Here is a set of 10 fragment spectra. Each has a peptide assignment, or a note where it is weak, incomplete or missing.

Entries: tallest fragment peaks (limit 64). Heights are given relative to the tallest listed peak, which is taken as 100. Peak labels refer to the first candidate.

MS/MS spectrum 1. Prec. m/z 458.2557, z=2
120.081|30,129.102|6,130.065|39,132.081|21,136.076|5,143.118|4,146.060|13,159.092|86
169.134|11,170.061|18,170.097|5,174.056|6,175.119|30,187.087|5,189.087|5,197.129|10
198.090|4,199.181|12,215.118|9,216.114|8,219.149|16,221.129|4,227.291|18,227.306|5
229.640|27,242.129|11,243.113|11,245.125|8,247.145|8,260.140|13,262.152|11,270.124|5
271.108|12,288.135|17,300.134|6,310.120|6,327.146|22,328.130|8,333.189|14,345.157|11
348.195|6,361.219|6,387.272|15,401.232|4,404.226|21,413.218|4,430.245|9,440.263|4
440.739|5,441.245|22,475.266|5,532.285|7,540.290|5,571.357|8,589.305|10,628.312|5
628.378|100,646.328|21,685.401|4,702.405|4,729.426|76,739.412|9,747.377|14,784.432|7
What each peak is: nothing assigned
Leading candidate: no confident match

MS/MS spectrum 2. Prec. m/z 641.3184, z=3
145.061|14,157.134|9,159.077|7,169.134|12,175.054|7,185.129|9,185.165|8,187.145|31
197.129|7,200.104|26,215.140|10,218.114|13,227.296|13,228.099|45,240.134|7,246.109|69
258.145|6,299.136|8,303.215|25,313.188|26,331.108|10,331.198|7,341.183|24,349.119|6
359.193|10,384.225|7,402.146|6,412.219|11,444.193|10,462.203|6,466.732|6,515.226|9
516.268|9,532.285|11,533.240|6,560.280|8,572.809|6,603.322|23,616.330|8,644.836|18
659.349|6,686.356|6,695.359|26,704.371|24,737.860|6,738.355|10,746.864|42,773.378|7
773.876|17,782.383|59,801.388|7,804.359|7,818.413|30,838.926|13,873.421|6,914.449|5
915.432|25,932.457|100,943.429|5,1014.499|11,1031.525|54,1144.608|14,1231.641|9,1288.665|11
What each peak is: nothing assigned
Leading candidate: none found

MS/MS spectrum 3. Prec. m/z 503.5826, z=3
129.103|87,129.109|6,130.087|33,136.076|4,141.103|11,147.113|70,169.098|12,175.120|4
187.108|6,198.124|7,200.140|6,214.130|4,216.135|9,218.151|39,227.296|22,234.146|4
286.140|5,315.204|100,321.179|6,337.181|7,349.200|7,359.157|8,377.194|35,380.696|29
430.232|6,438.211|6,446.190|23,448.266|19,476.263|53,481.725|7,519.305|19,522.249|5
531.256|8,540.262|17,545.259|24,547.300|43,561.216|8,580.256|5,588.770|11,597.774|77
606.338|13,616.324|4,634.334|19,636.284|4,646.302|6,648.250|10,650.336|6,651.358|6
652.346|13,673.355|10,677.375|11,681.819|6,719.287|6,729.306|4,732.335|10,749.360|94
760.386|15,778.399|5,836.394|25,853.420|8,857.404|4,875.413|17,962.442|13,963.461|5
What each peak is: nothing assigned
Leading candidate: no reliable match

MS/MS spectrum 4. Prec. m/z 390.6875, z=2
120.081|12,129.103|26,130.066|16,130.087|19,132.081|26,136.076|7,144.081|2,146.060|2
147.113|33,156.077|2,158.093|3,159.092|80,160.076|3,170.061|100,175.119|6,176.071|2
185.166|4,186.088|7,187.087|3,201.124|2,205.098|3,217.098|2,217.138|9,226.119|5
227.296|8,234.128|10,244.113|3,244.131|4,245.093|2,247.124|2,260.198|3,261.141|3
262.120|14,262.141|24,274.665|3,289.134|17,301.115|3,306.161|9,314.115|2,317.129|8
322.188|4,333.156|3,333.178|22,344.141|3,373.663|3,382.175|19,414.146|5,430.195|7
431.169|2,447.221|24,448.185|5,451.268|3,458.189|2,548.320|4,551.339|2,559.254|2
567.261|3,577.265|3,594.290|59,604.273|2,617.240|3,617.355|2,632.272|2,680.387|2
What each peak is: nothing assigned
Leading candidate: not identified

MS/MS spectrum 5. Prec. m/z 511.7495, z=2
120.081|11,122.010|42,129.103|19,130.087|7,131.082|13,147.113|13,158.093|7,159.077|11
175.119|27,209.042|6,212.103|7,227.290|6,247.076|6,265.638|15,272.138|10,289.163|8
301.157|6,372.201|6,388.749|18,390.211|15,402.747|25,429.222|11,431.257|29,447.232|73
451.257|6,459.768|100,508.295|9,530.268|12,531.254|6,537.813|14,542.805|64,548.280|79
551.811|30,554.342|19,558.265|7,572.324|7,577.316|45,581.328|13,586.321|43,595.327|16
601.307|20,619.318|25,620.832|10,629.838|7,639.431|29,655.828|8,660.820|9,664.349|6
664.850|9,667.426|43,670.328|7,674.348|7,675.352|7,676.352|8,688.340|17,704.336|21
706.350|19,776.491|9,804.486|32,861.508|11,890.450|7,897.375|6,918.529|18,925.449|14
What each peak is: nothing assigned
Leading candidate: no reliable match

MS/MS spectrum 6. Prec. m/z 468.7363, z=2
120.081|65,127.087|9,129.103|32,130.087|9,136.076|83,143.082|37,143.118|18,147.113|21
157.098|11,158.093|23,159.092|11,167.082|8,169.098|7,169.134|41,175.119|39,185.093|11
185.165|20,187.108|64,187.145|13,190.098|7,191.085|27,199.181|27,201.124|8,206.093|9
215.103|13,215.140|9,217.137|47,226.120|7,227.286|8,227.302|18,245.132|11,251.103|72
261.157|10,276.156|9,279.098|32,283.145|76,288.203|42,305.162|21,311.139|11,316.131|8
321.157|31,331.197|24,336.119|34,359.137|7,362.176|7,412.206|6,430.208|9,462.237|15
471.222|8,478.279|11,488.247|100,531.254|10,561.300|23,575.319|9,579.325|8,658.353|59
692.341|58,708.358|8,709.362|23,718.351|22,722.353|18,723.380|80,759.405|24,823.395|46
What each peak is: nothing assigned
Leading candidate: no peptide assigned

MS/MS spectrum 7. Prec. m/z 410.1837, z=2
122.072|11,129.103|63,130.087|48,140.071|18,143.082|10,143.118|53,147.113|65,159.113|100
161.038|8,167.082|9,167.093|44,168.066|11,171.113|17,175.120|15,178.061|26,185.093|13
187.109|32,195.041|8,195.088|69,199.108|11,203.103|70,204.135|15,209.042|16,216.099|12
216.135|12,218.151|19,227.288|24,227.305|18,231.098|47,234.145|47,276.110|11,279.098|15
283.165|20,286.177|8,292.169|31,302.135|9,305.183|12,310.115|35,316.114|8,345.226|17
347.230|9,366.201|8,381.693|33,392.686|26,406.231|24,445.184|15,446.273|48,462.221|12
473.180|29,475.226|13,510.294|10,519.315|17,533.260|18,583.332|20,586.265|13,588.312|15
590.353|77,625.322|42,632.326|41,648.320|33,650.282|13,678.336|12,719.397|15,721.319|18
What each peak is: nothing assigned
Leading candidate: no confident match

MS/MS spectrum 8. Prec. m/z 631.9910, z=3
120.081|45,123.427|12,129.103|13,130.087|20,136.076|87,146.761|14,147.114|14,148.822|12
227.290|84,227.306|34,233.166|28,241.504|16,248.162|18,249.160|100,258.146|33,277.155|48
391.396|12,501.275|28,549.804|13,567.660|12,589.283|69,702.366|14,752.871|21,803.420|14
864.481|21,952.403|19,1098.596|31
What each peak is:
- y1, 147.114
- y2, 248.162
- y7, 864.481
- y8++, 501.275
- y9, 1098.596
- y9++, 549.804
- y13++, 752.871
- b2, 277.155
- y1-H2O, 129.103
- y1-NH3, 130.087
- a2, 249.160
- internal LSG, 258.146
- imm F, 120.081
- imm Y, 136.076
Leading candidate: LYLSGLC(mmts)PHDLFQLTK - 90%
Mods: methylthio (MMTS) blocking on C7
Precursor mass error: -0.9 ppm

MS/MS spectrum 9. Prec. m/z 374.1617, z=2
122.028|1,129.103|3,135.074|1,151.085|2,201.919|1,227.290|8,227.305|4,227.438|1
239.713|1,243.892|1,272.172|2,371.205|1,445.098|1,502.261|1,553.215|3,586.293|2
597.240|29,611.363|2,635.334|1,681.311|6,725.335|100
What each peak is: nothing assigned
Leading candidate: unidentified

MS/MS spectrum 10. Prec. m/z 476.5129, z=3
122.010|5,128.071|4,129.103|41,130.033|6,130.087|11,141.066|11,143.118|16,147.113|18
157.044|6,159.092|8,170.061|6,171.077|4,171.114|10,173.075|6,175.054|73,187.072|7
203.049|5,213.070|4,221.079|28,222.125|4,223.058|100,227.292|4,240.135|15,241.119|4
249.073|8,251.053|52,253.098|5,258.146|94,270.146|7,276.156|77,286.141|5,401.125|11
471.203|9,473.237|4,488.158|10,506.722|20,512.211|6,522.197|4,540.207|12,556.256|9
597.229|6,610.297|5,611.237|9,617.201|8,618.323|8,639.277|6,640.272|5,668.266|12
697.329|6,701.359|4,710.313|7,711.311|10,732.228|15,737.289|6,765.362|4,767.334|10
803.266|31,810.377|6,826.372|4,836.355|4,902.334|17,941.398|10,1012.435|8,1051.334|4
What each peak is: nothing assigned
Leading candidate: no reliable match

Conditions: Material from Arabidopsis thaliana was analysed. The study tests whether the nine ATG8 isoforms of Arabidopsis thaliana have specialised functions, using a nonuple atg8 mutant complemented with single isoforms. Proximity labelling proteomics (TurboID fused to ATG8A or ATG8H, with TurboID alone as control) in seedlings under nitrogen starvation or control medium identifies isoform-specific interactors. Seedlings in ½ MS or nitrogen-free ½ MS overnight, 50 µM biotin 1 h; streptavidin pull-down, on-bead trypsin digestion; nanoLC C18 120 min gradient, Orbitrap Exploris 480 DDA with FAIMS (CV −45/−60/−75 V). The sample: strain: Col-0; material: seedlings, 7-day-old; extract: streptavidin pull-down of biotinylated proteins, on-bead trypsin digest. The sample was digested using trypsin. Fragmentation by HCD; spectra measured on Orbitrap Exploris 480.